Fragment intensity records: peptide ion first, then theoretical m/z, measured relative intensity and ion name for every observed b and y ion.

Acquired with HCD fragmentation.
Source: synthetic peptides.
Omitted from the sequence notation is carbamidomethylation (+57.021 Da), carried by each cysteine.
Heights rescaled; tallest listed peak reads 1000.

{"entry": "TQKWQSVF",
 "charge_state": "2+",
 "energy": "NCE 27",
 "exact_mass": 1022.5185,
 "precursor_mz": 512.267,
 "peaks": [[922.478, 50, "y7"], [858.447, 310, "b7"], [794.420, 460, "y6"], [759.378, 440, "b6"], [672.346, 180, "b5"], [544.288, 90, "b4"], [429.727, 120, "b7++"], [380.193, 260, "b6++"], [358.208, 40, "b3"], [336.677, 30, "b5++"], [265.155, 140, "y2"], [230.114, 340, "b2"], [166.086, 1000, "y1"]]}

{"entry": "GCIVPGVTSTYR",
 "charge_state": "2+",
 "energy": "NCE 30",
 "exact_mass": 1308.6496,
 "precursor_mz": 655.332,
 "peaks": [[1092.605, 50, "y10"], [979.521, 100, "y9"], [880.452, 1000, "y8"], [784.402, 10, "b8"], [783.400, 50, "y7"], [627.310, 40, "y5"], [526.262, 20, "y4"], [490.264, 20, "y9++"], [440.730, 110, "y8++"], [430.212, 30, "b4"], [331.143, 340, "b3"], [218.059, 310, "b2"], [175.119, 30, "y1"]]}

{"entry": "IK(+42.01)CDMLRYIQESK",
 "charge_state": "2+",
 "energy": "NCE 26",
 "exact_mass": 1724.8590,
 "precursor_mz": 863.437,
 "peaks": [[1579.761, 240, "b12"], [1492.729, 840, "b11"], [1442.677, 870, "y11"], [1363.686, 300, "b10"], [1282.646, 240, "y10"], [1235.628, 690, "b9"], [1167.619, 270, "y9"], [1122.543, 190, "b8"], [923.495, 210, "y7"], [806.895, 940, "y12++"], [604.330, 240, "y5"], [491.246, 620, "y4"], [284.197, 640, "b2"], [234.145, 1000, "y2"], [147.113, 170, "y1"]]}

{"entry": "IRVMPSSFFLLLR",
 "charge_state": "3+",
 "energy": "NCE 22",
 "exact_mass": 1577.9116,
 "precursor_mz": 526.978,
 "peaks": [[1178.639, 20, "b10"], [1065.555, 210, "b9"], [982.572, 20, "y8"], [918.487, 630, "b8"], [895.540, 100, "y7"], [808.508, 160, "y6"], [771.418, 550, "b7"], [684.386, 150, "b6"], [661.440, 990, "y5"], [646.365, 60, "b11++"], [589.823, 160, "b10++"], [540.316, 80, "y9++"], [533.281, 220, "b9++"], [514.371, 1000, "y4"], [500.301, 200, "b4"], [459.747, 180, "b8++"], [448.274, 30, "y7++"], [404.758, 210, "y6++"], [401.287, 690, "y3"], [386.213, 60, "b7++"], [342.697, 50, "b6++"], [331.223, 310, "y5++"], [299.181, 20, "b5++"], [288.203, 270, "y2"], [257.689, 80, "y4++"], [175.119, 120, "y1"]]}

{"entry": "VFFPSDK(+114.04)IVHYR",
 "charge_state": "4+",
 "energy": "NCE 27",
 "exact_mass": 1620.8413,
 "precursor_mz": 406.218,
 "peaks": [[1131.591, 30, "y8"], [1044.558, 20, "y7"], [688.359, 50, "y10++"], [687.394, 100, "y5"], [614.825, 1000, "y9++"], [574.310, 190, "y4"], [566.299, 320, "y8++"], [522.783, 120, "y7++"], [475.241, 250, "y3"], [465.269, 120, "y6++"], [459.242, 120, "y10+++"], [410.219, 690, "y9+++"], [394.213, 40, "b3"], [344.200, 30, "y5++"], [338.182, 110, "y2"], [287.658, 30, "y4++"], [247.144, 160, "b2"], [238.124, 40, "y3++"], [175.119, 80, "y1"]]}

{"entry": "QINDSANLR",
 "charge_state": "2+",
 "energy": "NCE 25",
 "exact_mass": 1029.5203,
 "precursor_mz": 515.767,
 "peaks": [[902.469, 62, "y8"], [789.385, 1000, "y7"], [675.342, 417, "y6"], [560.315, 562, "y5"], [473.283, 354, "y4"], [402.246, 271, "y3"], [395.196, 208, "y7++"], [338.175, 21, "y6++"], [288.203, 104, "y2"], [242.150, 208, "b2"], [175.119, 167, "y1"]]}

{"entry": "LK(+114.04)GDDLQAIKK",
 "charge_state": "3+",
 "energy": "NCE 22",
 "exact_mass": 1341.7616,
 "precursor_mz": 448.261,
 "peaks": [[1068.568, 50, "b9"], [955.484, 70, "b8"], [884.447, 30, "b7"], [815.499, 10, "y7"], [756.389, 410, "b6"], [700.472, 10, "y6"], [643.305, 880, "b5"], [615.346, 460, "y10++"], [598.835, 10, "b10++"], [587.388, 440, "y5"], [528.278, 70, "b4"], [494.277, 900, "y9++"], [478.246, 100, "b8++"], [465.766, 20, "y8++"], [459.329, 1000, "y4"], [442.727, 290, "b7++"], [408.253, 130, "y7++"], [388.292, 170, "y3"], [378.698, 130, "b6++"], [356.229, 140, "b2"], [350.739, 600, "y6++"], [322.156, 70, "b5++"], [294.197, 170, "y5++"], [275.208, 110, "y2"], [230.168, 60, "y4++"], [207.129, 10, "b3++"], [147.113, 140, "y1"]]}

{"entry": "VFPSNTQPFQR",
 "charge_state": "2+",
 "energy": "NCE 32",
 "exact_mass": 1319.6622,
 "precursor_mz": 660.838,
 "peaks": [[1074.533, 1000, "y9"], [977.480, 604, "y8"], [890.448, 326, "y7"], [776.405, 163, "y6"], [675.357, 209, "y5"], [547.299, 814, "y4"], [537.770, 651, "y9++"], [303.178, 116, "y2"], [247.144, 140, "b2"], [175.119, 791, "y1"]]}

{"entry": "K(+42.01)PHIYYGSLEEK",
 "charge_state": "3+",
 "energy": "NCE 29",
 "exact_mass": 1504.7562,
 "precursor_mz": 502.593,
 "peaks": [[1101.546, 20, "y9"], [988.489, 190, "b8"], [901.457, 80, "b7"], [844.435, 70, "b6"], [825.399, 510, "y7"], [681.372, 650, "b5"], [668.333, 110, "y11++"], [662.336, 1000, "y6"], [619.806, 50, "y10++"], [605.314, 260, "y5"], [518.309, 560, "b4"], [494.748, 20, "b8++"], [451.232, 20, "b7++"], [413.203, 70, "y7++"], [405.224, 410, "b3"], [341.190, 170, "b5++"], [331.671, 20, "y6++"], [303.161, 40, "y5++"], [276.155, 200, "y2"], [268.166, 30, "b2"], [259.658, 50, "b4++"], [147.113, 100, "y1"]]}

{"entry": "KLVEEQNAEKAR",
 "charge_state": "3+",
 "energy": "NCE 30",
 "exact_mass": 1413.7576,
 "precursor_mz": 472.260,
 "peaks": [[1074.517, 80, "y9"], [945.475, 110, "y8"], [816.432, 90, "y7"], [727.398, 300, "b6"], [688.374, 1000, "y6"], [643.839, 60, "y11++"], [599.340, 650, "b5"], [587.297, 80, "y10++"], [470.297, 200, "b4"], [364.203, 60, "b6++"], [344.690, 90, "y6++"], [341.255, 140, "b3"], [246.156, 410, "y2"], [242.186, 60, "b2"], [175.119, 200, "y1"]]}

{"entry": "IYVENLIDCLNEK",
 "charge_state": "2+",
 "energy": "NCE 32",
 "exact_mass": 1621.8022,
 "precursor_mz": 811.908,
 "peaks": [[1509.725, 30, "y12"], [1347.661, 120, "b11"], [1346.662, 220, "y11"], [1247.594, 260, "y10"], [1118.551, 230, "y9"], [1004.508, 150, "y8"], [891.424, 480, "y7"], [778.340, 480, "y6"], [732.393, 50, "b6"], [663.313, 320, "y5"], [619.309, 70, "b5"], [505.266, 50, "b4"], [503.282, 110, "y4"], [390.198, 220, "y3"], [376.223, 120, "b3"], [277.155, 1000, "b2"], [276.155, 50, "y2"], [147.113, 40, "y1"]]}

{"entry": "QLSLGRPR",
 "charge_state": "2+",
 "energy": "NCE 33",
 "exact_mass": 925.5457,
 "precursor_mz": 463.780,
 "peaks": [[752.441, 120, "b7"], [685.410, 890, "y6"], [655.389, 80, "b6"], [598.378, 140, "y5"], [485.294, 220, "y4"], [428.273, 50, "y3"], [399.751, 190, "y7++"], [376.724, 100, "b7++"], [343.209, 180, "y6++"], [329.182, 150, "b3"], [299.693, 60, "y5++"], [272.172, 550, "y2"], [242.150, 220, "b2"], [175.119, 1000, "y1"]]}

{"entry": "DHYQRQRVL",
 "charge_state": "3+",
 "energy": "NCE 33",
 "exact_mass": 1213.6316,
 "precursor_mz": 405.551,
 "peaks": [[550.310, 80, "y8++"], [515.330, 70, "y4"], [492.742, 10, "b7++"], [481.780, 1000, "y7++"], [416.156, 40, "b3"], [400.248, 140, "y6++"], [387.271, 30, "y3"], [336.219, 20, "y5++"], [253.093, 340, "b2"], [231.170, 10, "y2"], [132.102, 40, "y1"]]}

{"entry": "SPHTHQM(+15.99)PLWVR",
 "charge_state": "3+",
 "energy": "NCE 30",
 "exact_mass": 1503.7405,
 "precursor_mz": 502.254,
 "peaks": [[1082.556, 20, "y8"], [945.497, 40, "y7"], [835.352, 40, "b7"], [817.439, 80, "y6"], [709.362, 30, "y11++"], [688.316, 40, "b6"], [670.404, 1000, "y5"], [660.835, 260, "y10++"], [592.306, 150, "y9++"], [573.351, 110, "y4"], [560.258, 50, "b5"], [541.782, 90, "y8++"], [473.252, 240, "y7++"], [460.267, 310, "y3"], [418.179, 170, "b7++"], [409.223, 30, "y6++"], [344.662, 220, "b6++"], [335.705, 200, "y5++"], [322.151, 40, "b3"], [274.187, 70, "y2"], [212.103, 10, "b4++"], [185.092, 140, "b2"], [175.119, 110, "y1"]]}